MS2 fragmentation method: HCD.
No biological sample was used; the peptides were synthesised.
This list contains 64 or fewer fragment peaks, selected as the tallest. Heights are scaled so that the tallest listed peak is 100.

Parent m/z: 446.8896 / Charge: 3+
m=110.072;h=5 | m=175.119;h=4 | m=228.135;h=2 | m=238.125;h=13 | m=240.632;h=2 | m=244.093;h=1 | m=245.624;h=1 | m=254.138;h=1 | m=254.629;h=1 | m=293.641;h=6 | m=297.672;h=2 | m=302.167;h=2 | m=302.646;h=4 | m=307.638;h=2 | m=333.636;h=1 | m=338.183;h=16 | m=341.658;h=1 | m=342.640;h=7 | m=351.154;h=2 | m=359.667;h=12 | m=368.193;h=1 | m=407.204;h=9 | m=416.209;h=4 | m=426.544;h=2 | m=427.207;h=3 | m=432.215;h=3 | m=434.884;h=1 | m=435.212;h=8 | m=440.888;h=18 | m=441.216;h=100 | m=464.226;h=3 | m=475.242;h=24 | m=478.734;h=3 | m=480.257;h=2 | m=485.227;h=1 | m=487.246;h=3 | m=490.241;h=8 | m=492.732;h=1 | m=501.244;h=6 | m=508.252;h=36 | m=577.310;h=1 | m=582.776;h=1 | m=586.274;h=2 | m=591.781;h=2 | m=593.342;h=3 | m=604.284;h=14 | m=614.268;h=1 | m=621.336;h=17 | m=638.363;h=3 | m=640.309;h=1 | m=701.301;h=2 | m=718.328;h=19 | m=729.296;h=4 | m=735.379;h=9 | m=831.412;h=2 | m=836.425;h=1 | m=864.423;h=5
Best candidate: RSYTLNEHYR
Confidence: confident, 99%
Mods: none; Intensity explained: 87%
Explained peaks:
110.072: imm. H
175.119: y1
228.135: internal LN
238.125: y3²⁺
244.093: internal NE
245.624: b4-H2O²⁺
254.629: b4²⁺
293.641: y4-H2O²⁺
302.167: b5-H2O²⁺
302.646: y4²⁺
338.183: y2
351.154: y5-NH3²⁺
359.667: y5²⁺
368.193: b6²⁺
407.204: b3
416.209: y6²⁺
440.888: precursor-H2O³⁺
441.216: precursor-NH3³⁺
475.242: y3
480.257: a4
490.241: b4-H2O
492.732: b8-NH3²⁺
501.244: b8²⁺
508.252: b4
582.776: b9²⁺
586.274: y4-H2O
591.781: y9²⁺
593.342: a5
604.284: y4
621.336: b5
701.301: y5-NH3
718.328: y5
735.379: b6
831.412: y6
836.425: a7
864.423: b7